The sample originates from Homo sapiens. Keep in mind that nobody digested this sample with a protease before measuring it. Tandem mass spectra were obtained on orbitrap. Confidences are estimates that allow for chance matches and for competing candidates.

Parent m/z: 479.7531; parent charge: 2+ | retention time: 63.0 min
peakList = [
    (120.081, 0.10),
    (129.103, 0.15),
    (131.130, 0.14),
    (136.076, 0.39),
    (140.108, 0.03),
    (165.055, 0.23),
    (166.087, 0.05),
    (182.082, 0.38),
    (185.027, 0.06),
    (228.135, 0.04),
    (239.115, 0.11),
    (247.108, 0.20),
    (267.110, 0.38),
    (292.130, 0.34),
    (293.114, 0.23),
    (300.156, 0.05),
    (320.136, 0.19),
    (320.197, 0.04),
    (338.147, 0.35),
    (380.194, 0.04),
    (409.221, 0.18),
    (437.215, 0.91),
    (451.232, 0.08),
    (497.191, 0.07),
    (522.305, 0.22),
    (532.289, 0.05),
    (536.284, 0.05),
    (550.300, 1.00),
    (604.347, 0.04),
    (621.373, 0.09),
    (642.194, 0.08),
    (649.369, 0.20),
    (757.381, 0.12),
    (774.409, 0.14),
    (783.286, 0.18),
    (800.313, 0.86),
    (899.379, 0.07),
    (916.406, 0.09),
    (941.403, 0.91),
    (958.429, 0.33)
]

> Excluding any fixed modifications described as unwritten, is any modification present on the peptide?
Nope.

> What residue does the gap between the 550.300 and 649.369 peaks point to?
The match is valine (V): gap 99.069, residue mass 99.068.

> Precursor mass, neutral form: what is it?
Mass (neutral) 957.492 Da, computed as (m/z − 1.00728) × 2.

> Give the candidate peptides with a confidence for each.
HEAVLVQY
Match probability: 0.99

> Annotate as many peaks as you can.
imm Y (136.076), y1 (182.082), internal VQ (228.135), a2 (239.115), b2 (267.110), y2-H2O (292.130), y2-NH3 (293.114), internal EAV (300.156), b3-H2O (320.136), b3 (338.147), a4 (409.221), b4 (437.215), a5 (522.305), b5-H2O (532.289), b5 (550.300), a6 (621.373), b6 (649.369)

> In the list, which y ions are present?
y1.

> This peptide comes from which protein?
UDP-galactose translocator (SLC35A2, P78381), residues 102 to 109.

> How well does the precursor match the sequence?
Calculated m/z: 479.7533; error: -0.3 ppm.